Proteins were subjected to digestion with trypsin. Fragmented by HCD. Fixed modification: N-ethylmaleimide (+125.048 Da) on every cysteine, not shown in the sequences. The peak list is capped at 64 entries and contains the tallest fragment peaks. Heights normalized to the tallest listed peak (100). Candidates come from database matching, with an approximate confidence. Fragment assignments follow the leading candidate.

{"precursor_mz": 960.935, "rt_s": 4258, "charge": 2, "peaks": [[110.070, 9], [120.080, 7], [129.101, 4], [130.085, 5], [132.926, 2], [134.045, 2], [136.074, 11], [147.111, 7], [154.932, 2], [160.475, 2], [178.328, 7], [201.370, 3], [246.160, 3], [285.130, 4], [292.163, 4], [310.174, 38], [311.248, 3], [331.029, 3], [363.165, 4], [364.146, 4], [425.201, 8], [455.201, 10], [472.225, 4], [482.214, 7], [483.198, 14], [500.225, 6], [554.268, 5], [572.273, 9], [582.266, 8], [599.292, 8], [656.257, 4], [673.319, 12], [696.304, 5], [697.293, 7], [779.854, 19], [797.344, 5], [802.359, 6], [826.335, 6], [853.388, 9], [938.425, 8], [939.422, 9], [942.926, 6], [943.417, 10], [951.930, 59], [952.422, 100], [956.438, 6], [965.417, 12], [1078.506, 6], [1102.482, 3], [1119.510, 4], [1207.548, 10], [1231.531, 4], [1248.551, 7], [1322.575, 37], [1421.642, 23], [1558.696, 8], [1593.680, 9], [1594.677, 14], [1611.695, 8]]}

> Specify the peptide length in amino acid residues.
A total of 15 residues.

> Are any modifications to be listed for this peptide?
The answer is no.

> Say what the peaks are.
147.111 y_1 +K | 310.174 y_2 +Y | 425.201 y_3 +D | 572.273 y_4 +F | 673.319 y_5 +T | 802.359 y_6 +E | 965.417 y_7 +Y | 1078.506 y_8 +L | 1207.548 y_9 +E | 1322.575 y_10 +D | 1421.642 y_11 +V | 1558.696 y_12 +H | 779.854 y_12²⁺ | 853.388 y_13²⁺ +F | 363.165 b_3 +QSF | 500.225 b_4 +H | 599.292 b_5 +V | 956.438 b_8 +DEL | 1119.510 b_9 +Y | 1248.551 b_10 +E | 1611.695 b_13 +TFD | 129.101 y_1-H2O | 130.085 y_1-NH3 | 292.163 y_2-H2O | 482.214 b_4-H2O | 483.198 b_4-NH3 | 582.266 b_5-NH3 | 696.304 b_6-H2O | 697.293 b_6-NH3 | 826.335 b_7-NH3 | 938.425 b_8-H2O | 939.422 b_8-NH3 | 1102.482 b_9-NH3 | 1231.531 b_10-NH3 | 1593.680 b_13-H2O | 1594.677 b_13-NH3 | 797.344 b_13-H2O²⁺ | 951.930 prec-H2O²⁺ | 952.422 prec-NH3²⁺ | 110.070 Imm-H | 120.080 Imm-F | 136.074 Imm-Y

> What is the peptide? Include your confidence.
QSFHVDELYETFDYK, probability 0.99

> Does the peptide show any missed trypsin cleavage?
Missed sites: 0.

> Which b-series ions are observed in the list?
b3, b4, b5, b8, b9, b10 and b13.

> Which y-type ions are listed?
y1, y2, y3, y4, y5, y6, y7, y8, y9, y10, y11, y12 and y13.